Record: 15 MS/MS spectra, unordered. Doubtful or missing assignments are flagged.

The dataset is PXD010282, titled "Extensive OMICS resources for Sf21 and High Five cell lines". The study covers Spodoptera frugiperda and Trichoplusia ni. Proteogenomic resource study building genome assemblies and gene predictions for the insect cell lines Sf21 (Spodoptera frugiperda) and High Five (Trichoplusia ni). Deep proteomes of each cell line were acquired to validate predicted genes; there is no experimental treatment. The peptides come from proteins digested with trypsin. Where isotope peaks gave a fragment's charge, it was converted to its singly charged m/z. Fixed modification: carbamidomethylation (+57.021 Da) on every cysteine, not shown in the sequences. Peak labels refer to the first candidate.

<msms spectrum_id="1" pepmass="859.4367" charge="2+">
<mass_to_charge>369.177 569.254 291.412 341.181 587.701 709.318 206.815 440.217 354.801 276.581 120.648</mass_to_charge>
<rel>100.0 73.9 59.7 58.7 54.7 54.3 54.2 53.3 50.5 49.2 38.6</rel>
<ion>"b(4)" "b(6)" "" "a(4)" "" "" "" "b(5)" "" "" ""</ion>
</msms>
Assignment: (pyro)-QASVAELLDTLADNFK (possible, 60%)

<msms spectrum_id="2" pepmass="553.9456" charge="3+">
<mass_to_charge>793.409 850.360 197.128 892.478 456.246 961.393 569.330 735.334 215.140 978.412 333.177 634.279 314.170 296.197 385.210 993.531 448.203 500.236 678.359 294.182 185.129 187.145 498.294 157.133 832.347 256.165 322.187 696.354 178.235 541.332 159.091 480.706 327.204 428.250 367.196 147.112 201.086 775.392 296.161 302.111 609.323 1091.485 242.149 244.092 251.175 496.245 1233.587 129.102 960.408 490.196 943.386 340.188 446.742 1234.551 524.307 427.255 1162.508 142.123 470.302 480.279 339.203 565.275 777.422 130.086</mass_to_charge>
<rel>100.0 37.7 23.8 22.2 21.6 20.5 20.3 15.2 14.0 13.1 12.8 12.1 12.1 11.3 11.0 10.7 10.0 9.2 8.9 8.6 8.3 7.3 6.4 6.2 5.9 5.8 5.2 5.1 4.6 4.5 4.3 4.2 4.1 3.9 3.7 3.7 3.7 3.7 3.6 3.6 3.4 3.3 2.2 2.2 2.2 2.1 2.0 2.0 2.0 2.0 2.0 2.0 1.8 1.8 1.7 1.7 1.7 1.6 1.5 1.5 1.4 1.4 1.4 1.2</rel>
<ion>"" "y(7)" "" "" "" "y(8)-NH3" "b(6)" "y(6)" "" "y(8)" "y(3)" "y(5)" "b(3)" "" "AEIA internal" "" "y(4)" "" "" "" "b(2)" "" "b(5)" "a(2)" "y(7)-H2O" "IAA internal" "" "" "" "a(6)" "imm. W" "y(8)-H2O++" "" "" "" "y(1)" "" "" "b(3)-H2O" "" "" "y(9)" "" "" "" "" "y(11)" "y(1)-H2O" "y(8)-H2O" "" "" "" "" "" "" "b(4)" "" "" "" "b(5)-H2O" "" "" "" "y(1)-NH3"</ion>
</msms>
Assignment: IAEIAALQDTWDGEK (confident, 99%)
Mods: none; Calculated monoisotopic mass: 1658.8152 Da; Source protein: Ubiquitin carboxyl-terminal hydrolase (LOC113501723, A0A7E5WEZ2)

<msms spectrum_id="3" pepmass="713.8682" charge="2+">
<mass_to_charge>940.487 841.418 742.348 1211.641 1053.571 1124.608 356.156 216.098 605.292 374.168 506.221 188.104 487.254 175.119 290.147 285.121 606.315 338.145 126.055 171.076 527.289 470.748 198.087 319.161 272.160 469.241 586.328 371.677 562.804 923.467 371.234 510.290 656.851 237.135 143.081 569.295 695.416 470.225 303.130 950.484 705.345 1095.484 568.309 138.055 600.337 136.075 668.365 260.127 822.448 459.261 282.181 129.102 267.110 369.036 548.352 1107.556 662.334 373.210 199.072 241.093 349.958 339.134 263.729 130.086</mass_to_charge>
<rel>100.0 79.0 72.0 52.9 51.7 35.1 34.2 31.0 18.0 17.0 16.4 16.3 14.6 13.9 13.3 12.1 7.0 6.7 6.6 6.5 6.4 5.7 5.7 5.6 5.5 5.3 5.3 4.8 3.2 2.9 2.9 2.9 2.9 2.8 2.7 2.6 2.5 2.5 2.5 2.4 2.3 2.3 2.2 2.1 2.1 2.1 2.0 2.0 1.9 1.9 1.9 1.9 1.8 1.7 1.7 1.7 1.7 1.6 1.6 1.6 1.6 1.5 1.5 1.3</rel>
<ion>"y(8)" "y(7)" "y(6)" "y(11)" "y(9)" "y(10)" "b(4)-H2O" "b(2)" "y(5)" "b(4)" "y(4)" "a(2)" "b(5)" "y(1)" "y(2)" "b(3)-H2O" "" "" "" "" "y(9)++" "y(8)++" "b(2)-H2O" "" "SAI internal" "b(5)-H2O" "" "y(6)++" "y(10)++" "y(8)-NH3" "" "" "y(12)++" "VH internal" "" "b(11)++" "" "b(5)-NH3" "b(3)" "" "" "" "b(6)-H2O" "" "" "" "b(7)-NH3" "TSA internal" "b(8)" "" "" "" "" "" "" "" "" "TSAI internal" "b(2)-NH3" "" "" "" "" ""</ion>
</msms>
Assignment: NTSAIVVHVSEDR (confident, 99%)
Mods: none; Calculated monoisotopic mass: 1425.7212 Da; Source protein: Zinc phosphodiesterase ELAC protein 2 (LOC113492130, A0A7E5VAF5)

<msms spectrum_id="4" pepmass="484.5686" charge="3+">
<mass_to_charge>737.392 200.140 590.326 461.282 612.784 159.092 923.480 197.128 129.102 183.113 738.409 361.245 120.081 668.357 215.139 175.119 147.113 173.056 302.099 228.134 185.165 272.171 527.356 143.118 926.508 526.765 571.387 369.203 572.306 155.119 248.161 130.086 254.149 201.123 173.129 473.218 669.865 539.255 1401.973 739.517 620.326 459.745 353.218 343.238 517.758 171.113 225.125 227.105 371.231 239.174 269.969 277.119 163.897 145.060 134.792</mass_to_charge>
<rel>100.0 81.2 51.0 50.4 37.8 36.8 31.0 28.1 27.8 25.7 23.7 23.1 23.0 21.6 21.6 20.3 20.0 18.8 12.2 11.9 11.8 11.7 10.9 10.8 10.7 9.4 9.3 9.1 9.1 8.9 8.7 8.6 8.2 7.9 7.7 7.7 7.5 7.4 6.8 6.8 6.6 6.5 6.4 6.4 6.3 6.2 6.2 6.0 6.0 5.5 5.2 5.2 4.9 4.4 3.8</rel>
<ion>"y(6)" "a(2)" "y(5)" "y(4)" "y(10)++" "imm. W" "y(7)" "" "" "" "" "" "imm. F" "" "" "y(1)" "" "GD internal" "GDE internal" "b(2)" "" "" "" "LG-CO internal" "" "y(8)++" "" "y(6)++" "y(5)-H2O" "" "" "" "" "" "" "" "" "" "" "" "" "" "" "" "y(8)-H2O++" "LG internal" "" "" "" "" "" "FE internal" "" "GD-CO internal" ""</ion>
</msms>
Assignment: NLGDEWFESAKR (confident, 99%)
Mods: none; Calculated monoisotopic mass: 1450.6841 Da; Source protein: Uncharacterized protein LOC113505539 (LOC113505539, A0A7E5WUZ4)

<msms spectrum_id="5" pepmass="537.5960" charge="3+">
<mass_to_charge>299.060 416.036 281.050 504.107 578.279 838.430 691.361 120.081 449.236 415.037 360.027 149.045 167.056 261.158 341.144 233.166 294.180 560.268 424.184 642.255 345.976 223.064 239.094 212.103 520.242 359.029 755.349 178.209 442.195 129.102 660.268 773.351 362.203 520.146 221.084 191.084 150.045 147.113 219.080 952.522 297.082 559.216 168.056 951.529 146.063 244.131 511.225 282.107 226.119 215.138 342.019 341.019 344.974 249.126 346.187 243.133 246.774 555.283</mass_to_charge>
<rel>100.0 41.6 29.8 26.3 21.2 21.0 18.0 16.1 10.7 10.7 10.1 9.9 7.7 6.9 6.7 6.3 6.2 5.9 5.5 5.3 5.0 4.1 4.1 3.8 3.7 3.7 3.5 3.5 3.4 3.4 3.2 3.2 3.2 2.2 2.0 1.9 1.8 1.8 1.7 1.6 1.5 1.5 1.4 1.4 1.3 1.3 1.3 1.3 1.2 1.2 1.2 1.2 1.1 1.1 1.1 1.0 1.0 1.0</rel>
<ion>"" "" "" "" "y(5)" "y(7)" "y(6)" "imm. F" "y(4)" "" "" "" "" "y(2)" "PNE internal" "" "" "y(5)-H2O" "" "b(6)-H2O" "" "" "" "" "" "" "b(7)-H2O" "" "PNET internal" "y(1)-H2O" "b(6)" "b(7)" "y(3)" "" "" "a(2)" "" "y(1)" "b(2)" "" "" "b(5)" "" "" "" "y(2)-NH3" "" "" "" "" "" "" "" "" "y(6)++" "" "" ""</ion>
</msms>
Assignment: MSPNETLFLESTNK (confident, 99%)
Mods: none; Calculated monoisotopic mass: 1609.7658 Da

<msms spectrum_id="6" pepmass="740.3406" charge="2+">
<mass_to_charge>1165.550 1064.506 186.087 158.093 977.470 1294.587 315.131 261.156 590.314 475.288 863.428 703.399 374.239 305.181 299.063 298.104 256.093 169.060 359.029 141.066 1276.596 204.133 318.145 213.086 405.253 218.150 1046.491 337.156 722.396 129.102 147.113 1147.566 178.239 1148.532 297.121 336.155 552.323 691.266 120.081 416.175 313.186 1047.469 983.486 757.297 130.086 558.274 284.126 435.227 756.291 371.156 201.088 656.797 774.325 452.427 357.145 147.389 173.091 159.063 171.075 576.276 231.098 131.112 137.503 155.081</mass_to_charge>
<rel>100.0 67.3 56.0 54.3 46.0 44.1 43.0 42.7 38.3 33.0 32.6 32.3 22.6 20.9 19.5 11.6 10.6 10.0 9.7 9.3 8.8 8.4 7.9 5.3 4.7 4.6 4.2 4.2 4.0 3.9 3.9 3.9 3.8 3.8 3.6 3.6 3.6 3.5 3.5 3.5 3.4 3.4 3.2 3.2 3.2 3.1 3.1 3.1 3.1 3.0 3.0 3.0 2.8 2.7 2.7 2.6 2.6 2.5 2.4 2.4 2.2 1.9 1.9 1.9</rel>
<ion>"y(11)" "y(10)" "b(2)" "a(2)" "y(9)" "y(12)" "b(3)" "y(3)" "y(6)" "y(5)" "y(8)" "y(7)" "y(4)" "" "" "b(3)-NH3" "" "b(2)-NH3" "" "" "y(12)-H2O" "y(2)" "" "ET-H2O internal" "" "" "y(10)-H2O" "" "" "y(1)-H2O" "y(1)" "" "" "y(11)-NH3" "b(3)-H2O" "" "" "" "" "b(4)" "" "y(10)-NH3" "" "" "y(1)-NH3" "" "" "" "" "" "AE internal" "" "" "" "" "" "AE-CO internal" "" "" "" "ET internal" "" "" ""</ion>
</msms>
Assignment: NAETSNCLDTLGGK (confident, 99%)
Mods: only the fixed ones; Calculated monoisotopic mass: 1478.6671 Da; Source protein: Polypeptide N-acetylgalactosaminyltransferase (LOC113507745, A0A7E5X012)

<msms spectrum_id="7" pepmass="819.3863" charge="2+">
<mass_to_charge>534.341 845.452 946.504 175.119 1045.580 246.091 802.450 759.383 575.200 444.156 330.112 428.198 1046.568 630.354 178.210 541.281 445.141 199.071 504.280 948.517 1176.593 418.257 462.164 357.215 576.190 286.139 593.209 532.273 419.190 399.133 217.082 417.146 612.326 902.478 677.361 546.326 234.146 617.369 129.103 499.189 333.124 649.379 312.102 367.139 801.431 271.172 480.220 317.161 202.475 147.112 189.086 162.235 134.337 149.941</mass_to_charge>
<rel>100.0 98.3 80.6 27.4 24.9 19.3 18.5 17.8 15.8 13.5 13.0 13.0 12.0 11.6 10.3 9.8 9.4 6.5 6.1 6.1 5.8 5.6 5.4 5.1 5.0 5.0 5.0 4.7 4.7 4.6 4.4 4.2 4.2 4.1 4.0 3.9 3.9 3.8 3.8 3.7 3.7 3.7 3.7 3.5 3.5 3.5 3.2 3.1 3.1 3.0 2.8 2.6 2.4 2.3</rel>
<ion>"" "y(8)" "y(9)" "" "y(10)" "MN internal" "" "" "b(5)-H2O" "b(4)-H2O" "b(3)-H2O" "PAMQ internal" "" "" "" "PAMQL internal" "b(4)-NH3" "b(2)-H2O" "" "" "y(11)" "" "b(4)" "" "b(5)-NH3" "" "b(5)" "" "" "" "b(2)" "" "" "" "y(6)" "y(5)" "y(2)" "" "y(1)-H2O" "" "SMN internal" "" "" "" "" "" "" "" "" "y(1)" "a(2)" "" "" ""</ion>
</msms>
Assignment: ESMNMVTPAMQLASK (confident, 99%)
Mods: none; Calculated monoisotopic mass: 1636.7623 Da

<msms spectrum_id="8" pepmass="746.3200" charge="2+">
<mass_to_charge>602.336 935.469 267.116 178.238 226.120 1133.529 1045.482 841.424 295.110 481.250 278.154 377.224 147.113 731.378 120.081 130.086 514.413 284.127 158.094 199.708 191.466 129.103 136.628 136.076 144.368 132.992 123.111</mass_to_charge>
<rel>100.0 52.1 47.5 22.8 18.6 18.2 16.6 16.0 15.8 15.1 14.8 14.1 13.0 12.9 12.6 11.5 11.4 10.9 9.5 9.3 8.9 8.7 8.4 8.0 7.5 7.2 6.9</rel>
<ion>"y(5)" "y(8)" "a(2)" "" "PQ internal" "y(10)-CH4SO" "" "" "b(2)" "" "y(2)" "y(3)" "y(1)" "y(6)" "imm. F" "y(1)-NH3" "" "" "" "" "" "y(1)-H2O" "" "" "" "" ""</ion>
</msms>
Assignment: M(ox)FDM(ox)GFEPQVMK (confident, 99%)
Mods: oxidation on M1 and oxidation on M4; Calculated monoisotopic mass: 1490.6244 Da

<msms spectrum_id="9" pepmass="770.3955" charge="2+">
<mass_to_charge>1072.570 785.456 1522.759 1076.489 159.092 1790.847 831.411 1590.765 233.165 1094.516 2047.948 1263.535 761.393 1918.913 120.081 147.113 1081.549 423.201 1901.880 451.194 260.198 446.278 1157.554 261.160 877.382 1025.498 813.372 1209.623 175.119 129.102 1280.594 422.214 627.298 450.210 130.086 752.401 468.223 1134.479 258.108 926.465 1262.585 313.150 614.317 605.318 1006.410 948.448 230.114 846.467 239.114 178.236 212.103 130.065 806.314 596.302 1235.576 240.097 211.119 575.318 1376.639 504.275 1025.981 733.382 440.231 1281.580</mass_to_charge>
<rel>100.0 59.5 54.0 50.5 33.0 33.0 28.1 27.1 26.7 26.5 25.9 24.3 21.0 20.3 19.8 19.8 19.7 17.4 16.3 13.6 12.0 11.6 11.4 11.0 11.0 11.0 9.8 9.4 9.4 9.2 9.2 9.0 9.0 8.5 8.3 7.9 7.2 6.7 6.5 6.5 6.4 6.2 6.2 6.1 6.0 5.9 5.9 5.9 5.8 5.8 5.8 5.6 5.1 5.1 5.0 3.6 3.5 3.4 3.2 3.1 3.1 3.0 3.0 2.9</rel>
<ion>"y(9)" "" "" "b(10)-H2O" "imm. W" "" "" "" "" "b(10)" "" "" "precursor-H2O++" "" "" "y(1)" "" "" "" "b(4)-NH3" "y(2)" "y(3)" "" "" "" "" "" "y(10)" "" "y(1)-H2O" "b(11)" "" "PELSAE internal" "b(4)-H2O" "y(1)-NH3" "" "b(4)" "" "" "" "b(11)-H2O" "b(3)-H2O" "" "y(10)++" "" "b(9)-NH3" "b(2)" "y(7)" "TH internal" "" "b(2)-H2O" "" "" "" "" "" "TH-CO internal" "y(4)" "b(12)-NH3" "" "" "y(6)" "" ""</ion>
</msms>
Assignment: QTTHPELSAEWLK (confident, 99%)
Mods: none; Calculated monoisotopic mass: 1538.7729 Da; Source protein: 26S proteasome non-ATPase regulatory subunit 13 (LOC118280467, A0A2H1VPB4)

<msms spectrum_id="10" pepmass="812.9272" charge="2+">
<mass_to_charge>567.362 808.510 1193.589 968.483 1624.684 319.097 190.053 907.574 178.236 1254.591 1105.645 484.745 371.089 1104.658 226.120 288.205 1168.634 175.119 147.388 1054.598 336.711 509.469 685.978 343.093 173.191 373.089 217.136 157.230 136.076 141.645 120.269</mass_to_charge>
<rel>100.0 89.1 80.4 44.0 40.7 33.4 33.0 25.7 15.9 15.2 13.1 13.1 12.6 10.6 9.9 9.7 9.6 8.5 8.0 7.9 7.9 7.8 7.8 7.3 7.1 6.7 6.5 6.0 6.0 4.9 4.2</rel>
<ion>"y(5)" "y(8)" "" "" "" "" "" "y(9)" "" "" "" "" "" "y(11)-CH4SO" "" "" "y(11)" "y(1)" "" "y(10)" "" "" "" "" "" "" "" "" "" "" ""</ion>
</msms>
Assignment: ENNVNM(ox)VGAIPPVVR (probable, 90%)
Mods: oxidation on M6; Calculated monoisotopic mass: 1623.8403 Da; Source protein: Rho GTPase-activating protein 1 isoform X1 (LOC113508769, A0A7E5X5D4)

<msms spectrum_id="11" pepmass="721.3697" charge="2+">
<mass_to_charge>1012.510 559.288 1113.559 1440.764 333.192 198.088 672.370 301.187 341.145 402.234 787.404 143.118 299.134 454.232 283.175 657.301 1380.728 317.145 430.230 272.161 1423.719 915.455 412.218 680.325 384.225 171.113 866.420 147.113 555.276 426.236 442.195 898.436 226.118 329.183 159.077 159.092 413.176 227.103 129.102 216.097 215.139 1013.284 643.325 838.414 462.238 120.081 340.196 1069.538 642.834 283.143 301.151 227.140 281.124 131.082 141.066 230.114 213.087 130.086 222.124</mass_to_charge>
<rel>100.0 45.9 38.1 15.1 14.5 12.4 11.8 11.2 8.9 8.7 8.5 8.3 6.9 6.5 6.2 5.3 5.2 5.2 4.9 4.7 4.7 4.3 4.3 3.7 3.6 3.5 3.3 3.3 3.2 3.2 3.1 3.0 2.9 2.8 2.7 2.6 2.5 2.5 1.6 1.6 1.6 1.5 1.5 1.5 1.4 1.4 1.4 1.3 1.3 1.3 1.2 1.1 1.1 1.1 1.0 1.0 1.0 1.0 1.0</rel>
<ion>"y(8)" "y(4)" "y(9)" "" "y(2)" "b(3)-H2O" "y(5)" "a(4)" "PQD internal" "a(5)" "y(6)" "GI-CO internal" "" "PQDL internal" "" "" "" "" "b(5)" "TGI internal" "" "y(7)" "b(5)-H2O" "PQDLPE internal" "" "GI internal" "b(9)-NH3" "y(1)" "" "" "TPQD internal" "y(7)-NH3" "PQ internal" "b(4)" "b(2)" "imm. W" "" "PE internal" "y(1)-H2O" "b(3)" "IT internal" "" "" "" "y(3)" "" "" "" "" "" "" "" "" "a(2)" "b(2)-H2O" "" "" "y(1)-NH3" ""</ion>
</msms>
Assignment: GTGITPQDLPEWK (confident, 99%)
Mods: none; Calculated monoisotopic mass: 1440.7249 Da

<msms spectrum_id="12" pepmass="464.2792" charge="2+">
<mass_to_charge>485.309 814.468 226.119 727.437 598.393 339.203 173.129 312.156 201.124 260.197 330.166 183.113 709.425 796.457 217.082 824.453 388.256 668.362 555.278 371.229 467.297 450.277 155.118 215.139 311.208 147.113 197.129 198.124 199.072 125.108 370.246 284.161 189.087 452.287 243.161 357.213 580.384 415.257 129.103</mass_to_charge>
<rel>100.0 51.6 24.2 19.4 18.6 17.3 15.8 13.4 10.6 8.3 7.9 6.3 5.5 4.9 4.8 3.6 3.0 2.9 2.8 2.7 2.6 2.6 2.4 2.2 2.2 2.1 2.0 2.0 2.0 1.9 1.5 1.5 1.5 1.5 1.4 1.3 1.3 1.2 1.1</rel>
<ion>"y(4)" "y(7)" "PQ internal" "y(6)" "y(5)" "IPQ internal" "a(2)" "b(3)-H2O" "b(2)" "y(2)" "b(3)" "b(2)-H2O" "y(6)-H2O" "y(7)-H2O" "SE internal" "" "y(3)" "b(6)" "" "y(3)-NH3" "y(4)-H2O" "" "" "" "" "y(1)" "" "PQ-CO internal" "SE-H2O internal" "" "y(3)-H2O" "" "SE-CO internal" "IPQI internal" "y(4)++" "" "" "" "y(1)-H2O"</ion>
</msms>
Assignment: LSEIPQIK (confident, 99%)
Mods: none; Calculated monoisotopic mass: 926.5437 Da

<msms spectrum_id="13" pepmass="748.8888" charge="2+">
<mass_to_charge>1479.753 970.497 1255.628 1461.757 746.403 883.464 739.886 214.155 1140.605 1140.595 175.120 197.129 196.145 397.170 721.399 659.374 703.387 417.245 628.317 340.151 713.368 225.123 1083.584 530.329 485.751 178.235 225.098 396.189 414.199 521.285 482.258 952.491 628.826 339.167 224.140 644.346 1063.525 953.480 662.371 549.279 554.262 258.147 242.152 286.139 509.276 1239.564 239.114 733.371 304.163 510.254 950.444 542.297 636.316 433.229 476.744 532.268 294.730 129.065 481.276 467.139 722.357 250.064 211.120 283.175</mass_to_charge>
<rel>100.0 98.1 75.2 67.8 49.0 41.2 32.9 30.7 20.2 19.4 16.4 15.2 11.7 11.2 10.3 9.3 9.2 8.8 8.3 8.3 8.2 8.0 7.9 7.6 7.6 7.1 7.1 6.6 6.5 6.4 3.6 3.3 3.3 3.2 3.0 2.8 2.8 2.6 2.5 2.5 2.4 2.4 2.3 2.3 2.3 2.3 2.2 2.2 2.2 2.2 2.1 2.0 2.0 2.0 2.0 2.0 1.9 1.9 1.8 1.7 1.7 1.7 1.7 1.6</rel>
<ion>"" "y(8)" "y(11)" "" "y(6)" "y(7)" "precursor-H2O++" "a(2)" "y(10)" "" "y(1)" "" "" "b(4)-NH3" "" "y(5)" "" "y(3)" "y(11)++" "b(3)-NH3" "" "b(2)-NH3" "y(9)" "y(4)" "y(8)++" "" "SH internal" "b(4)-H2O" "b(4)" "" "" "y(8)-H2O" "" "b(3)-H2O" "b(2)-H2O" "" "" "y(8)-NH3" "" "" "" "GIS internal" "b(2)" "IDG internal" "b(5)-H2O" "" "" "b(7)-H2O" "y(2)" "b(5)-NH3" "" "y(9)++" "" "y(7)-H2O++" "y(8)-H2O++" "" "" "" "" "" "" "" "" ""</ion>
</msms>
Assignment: QIDGISHSEILER (confident, 99%)
Mods: none; Calculated monoisotopic mass: 1495.7631 Da

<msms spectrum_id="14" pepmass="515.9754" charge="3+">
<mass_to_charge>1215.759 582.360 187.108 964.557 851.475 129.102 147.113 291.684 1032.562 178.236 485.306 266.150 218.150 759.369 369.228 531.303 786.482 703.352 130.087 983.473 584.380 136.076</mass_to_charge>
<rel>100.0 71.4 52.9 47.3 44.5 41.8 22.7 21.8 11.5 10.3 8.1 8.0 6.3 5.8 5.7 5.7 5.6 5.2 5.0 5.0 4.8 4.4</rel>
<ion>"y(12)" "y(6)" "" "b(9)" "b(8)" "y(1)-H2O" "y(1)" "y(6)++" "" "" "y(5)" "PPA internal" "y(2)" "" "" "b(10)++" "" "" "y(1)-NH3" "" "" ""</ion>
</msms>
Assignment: DSKPRPAVIPPAVAK (probable, 90%)
Mods: none; Calculated monoisotopic mass: 1544.9039 Da

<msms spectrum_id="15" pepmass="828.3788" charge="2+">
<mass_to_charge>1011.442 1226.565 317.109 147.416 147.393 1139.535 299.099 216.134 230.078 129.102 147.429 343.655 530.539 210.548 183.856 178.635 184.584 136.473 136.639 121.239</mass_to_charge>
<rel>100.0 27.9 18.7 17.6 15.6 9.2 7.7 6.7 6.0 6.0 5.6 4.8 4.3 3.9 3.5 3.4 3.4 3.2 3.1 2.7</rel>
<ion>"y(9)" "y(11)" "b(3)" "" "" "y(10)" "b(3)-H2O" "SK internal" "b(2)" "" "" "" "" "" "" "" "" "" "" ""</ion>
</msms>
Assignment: DNSISKPEDFSSSSR (probable, 90%)
Mods: none; Calculated monoisotopic mass: 1654.7435 Da; Source protein: MICAL-like protein 1 isoform X1 (LOC113506105, A0A7E5WV98)